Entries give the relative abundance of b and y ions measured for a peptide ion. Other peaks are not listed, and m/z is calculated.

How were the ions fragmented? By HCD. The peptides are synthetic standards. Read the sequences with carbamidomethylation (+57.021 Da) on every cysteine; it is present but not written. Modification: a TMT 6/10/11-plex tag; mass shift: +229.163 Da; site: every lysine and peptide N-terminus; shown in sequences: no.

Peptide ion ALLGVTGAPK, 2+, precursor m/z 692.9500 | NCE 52
841.534|2% "b7"
784.513|2% "b6"
702.435|2% "y5"
683.465|4% "b5"
601.387|2% "y4"
584.397|25% "b4"
544.366|2% "y3"
527.375|17% "b3"
473.328|33% "y2"
414.291|49% "b2"
376.276|15% "y1"
301.207|100% "b1"

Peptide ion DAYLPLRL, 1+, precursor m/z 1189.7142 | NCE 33
1058.620|8% "b7"
902.518|4% "b6"
845.524|100% "y7"
789.434|2% "b5"
774.487|2% "y6"
692.382|47% "b4"
611.424|4% "y5"
579.298|29% "b3"
498.340|11% "y4"
416.234|7% "b2"
345.197|4% "b1"
288.203|2% "y2"

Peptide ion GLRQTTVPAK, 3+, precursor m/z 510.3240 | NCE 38
1153.689|2% "b9"
985.599|8% "b7"
973.588|1% "y7"
886.531|4% "b6"
845.529|2% "y6"
744.482|3% "y5"
643.434|9% "y4"
577.348|3% "b9²⁺"
556.377|3% "b3"
544.366|100% "y3"
541.830|4% "b8²⁺"
493.303|23% "b7²⁺"
447.313|22% "y2"
443.769|25% "b6²⁺"
400.276|4% "b2"
393.245|4% "b5²⁺"
376.276|34% "y1"
342.721|4% "b4²⁺"
278.692|13% "b3²⁺"
272.686|32% "y3²⁺"

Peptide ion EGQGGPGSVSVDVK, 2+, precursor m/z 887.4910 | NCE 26
1415.769|9% "y13"
1398.706|13% "b13"
1358.748|2% "y12"
1299.638|69% "b12"
1230.689|11% "y11"
1184.611|9% "b11"
1173.668|7% "y10"
1116.646|12% "y9"
1085.542|6% "b10"
998.510|12% "b9"
962.572|4% "y7"
899.442|8% "b8"
875.540|7% "y6"
812.410|4% "b7"
776.472|18% "y5"
755.389|2% "b6"
708.388|2% "y13²⁺"
689.440|4% "y4"
658.336|17% "b5"
601.314|10% "b4"
590.371|15% "y3"
558.827|1% "y9²⁺"
544.293|17% "b3"
475.344|100% "y2"
416.234|5% "b2"
376.276|25% "y1"
359.213|14% "b1"

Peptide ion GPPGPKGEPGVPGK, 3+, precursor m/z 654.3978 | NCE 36
1577.942|1% "y12"
1431.836|4% "b11"
1332.768|1% "b10"
1275.746|3% "b9"
1178.693|5% "b8"
1049.651|1% "b7"
969.557|4% "y8"
912.535|1% "y7"
838.001|19% "y13²⁺"
793.459|1% "b13²⁺"
789.474|10% "y12²⁺"
783.493|33% "y6"
740.948|5% "y11²⁺"
716.422|31% "b11²⁺"
712.437|7% "y10²⁺"
686.440|3% "y5"
666.887|24% "b10²⁺"
638.377|4% "b9²⁺"
629.418|4% "y4"
589.850|67% "b8²⁺"
538.319|7% "b4"
530.350|100% "y3"
525.329|7% "b7²⁺"
496.818|11% "b6²⁺"
433.297|6% "y2"
392.250|2% "y6²⁺"
384.244|8% "b2"
376.276|10% "y1"
287.192|29% "b1"
265.679|8% "y3²⁺"

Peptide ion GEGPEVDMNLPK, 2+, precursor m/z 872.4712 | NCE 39
1271.614|7% "b10"
1158.530|17% "b9"
1044.487|6% "b8"
946.523|5% "y6"
913.446|36% "b7"
831.496|11% "y5"
798.419|10% "b6"
699.351|29% "b5"
586.413|8% "y3"
570.308|2% "b4"
473.328|100% "y2"
473.256|15% "b3"
416.234|29% "b2"
376.276|15% "y1"
287.192|12% "b1"

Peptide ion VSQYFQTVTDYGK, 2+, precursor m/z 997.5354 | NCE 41
1398.710|3% "b10"
1287.678|3% "y9"
1182.636|2% "b8"
1140.610|3% "y8"
1083.567|10% "b7"
1012.551|9% "y7"
982.520|19% "b6"
911.504|11% "y6"
854.461|22% "b5"
812.435|28% "y5"
711.387|18% "y4"
707.393|53% "b4"
596.361|87% "y3"
544.329|87% "b3"
433.297|84% "y2"
416.271|69% "b2"
376.276|45% "y1"
329.239|100% "b1"

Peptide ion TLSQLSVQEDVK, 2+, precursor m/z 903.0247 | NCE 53
859.509|4% "b6"
772.477|8% "b5"
659.393|29% "b4"
590.371|3% "y3"
531.334|41% "b3"
475.344|18% "y2"
444.302|43% "b2"
376.276|26% "y1"
331.218|100% "b1"

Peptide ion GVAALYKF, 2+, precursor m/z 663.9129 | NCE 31
1040.634|15% "y7"
941.566|64% "y6"
870.529|42% "y5"
804.482|46% "b6"
799.492|42% "y4"
686.407|59% "y3"
641.418|74% "b5"
581.373|100% "b7²⁺"
528.334|55% "b4"
523.344|40% "y2"
457.297|42% "b3"
386.260|56% "b2"
287.192|27% "b1"

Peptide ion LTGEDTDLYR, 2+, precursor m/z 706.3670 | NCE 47
1069.480|1% "y9"
968.432|1% "y8"
961.468|11% "b7"
846.441|2% "b6"
782.368|2% "y6"
745.393|15% "b5"
667.341|11% "y5"
630.366|12% "b4"
566.293|3% "y4"
501.323|10% "b3"
451.266|52% "y3"
444.302|13% "b2"
343.254|32% "b1"
338.182|15% "y2"
175.119|100% "y1"

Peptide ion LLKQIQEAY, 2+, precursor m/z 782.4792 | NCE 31
1221.704|8% "y8"
1182.797|3% "b6"
1108.620|5% "y7"
1054.739|6% "b5"
941.655|7% "b4"
813.596|5% "b3"
691.942|69% "b8²⁺"
656.424|100% "b7²⁺"
591.902|47% "b6²⁺"
527.873|24% "b5²⁺"
510.219|2% "y4"
471.331|19% "b4²⁺"
456.338|6% "b2"
343.254|10% "b1"
253.118|2% "y2"
182.081|3% "y1"

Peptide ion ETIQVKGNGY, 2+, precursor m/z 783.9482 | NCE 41
1208.684|6% "y9"
1107.636|5% "y8"
994.552|13% "y7"
866.493|19% "y6"
800.472|29% "b5"
767.425|34% "y5"
701.403|100% "b4"
693.411|1% "b9²⁺"
664.901|9% "b8²⁺"
607.879|4% "b7²⁺"
579.368|8% "b6²⁺"
573.345|48% "b3"
460.260|69% "b2"
359.213|52% "b1"
239.103|1% "y2"
182.081|1% "y1"

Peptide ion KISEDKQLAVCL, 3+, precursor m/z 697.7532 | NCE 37
1060.639|9% "y7"
1031.614|23% "b5"
900.564|26% "b10²⁺"
851.029|100% "b9²⁺"
815.511|77% "b8²⁺"
758.969|80% "b7²⁺"
700.512|9% "b2"
694.939|20% "b6²⁺"
587.428|17% "b1"
516.310|69% "b5²⁺"
458.797|17% "b4²⁺"
394.276|14% "b3²⁺"
391.201|6% "y3"
350.760|14% "b2²⁺"
294.218|23% "b1²⁺"
292.133|89% "y2"
132.102|9% "y1"

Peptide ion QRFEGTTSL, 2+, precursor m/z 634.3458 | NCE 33
1136.590|2% "b8"
1049.558|6% "b7"
948.510|6% "b6"
910.463|4% "y8"
847.462|2% "b5"
790.441|4% "b4"
754.362|1% "y7"
661.398|2% "b3"
607.293|2% "y6"
568.799|100% "b8²⁺"
525.282|65% "b7²⁺"
514.330|8% "b2"
478.251|2% "y5"
474.759|24% "b6²⁺"
424.235|8% "b5²⁺"
421.229|1% "y4"
395.724|73% "b4²⁺"
358.229|8% "b1"
320.182|12% "y3"
219.134|61% "y2"
132.102|18% "y1"